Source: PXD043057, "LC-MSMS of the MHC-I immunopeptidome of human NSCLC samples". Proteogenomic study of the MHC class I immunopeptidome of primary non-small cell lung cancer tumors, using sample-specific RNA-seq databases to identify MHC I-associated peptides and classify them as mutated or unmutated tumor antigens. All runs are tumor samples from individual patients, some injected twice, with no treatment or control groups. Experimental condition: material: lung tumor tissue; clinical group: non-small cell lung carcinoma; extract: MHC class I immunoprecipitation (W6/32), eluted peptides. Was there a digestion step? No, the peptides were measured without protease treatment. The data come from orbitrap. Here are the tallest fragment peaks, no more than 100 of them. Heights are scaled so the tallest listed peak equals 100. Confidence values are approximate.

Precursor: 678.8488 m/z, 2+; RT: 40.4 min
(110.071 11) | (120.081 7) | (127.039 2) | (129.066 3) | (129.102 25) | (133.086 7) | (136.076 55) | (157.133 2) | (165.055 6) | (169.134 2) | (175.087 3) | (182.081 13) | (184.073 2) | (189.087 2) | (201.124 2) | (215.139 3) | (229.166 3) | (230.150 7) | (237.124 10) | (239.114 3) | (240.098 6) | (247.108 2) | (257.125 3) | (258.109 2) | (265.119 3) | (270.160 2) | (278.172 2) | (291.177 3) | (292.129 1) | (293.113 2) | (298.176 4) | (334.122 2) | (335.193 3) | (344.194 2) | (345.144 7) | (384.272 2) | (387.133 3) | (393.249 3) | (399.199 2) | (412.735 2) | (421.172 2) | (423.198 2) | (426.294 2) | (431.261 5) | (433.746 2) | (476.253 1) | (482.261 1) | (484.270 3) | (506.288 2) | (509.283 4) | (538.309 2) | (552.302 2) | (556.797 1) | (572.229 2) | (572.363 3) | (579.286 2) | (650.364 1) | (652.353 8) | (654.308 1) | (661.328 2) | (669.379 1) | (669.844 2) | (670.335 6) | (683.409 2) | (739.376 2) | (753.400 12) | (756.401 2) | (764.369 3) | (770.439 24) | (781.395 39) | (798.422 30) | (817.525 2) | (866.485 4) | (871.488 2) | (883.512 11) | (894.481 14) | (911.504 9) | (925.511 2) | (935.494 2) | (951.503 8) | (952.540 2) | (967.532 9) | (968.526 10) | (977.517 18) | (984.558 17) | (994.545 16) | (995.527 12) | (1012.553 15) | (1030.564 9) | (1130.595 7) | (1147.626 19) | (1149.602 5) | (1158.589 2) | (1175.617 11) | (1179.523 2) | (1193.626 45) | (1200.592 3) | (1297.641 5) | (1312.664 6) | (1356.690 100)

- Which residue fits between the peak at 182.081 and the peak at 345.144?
  The match is tyrosine (Y): gap 163.063, residue mass 163.063.

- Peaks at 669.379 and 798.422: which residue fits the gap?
  The distance between the peaks is 129.043, which fits the residue mass of glutamate (E), 129.043.

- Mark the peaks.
  1356.690	precursor
136.076	immonium Y
781.395	b6-NH3
798.422	b6
1147.626	a9
984.558	a8
994.545	b8-H2O
1012.553	b8
894.481	b7-NH3
182.081	y1
995.527	b8-NH3
883.512	a7
1175.617	b9
911.504	b7
652.353	b5-NH3
345.144	y2
670.335	precursor-NH3^2
335.193	b5^2
1200.592	y9
1158.589	b9-NH3
669.844	precursor-H2O^2
538.309	b4-NH3
426.294	b3
669.379	b5

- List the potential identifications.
  1. RLRENELTYY, secure